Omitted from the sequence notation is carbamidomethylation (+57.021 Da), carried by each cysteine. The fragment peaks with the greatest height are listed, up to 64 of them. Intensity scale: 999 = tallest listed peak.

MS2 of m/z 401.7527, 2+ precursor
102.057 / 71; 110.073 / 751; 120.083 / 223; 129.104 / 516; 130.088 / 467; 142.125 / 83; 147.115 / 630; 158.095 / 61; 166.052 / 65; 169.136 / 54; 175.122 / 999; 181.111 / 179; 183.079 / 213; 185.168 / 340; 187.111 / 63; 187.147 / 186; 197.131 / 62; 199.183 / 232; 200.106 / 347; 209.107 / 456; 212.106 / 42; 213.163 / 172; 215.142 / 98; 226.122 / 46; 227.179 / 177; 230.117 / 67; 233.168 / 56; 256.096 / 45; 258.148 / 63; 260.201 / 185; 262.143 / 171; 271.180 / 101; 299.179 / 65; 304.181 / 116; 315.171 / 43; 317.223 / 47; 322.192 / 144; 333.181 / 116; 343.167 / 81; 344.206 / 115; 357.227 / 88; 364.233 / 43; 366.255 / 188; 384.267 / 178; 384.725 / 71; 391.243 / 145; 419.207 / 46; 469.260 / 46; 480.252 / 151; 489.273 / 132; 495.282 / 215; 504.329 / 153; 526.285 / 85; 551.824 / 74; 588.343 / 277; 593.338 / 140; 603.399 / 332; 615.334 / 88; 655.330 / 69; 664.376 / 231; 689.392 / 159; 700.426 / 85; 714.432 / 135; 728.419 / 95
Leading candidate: AQVLMLK
Estimated probability: 98%
Other possibilities: none
Modifications: none; Calculated monoisotopic mass: 801.4782 Da; Error: +15.7 ppm; Intensity explained: 30%; Backbone bonds with an ion: 5 of 6; Protein match: ABC transporter permease (oppC, A0A1D2KNP5); Residues: 222-228
Fragment ions: 147.12 [y1] | 129.10 [y1-H2O] | 130.09 [y1-NH3] | 200.11 [b2] | 603.40 [y5] | 183.08 [b2-NH3] | 260.20 [y2] | 504.33 [y4] | 391.24 [y3] | 714.43 [y6-NH3] | 344.21 [int(VLM)] | 271.18 [a3] | 299.18 [b3]

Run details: Sample details: material: bacterial cells; medium: meat simulation medium; time: exponential growth phase. Peptides were produced with trypsin as the protease. Setup: Q Exactive HF-X, HCD.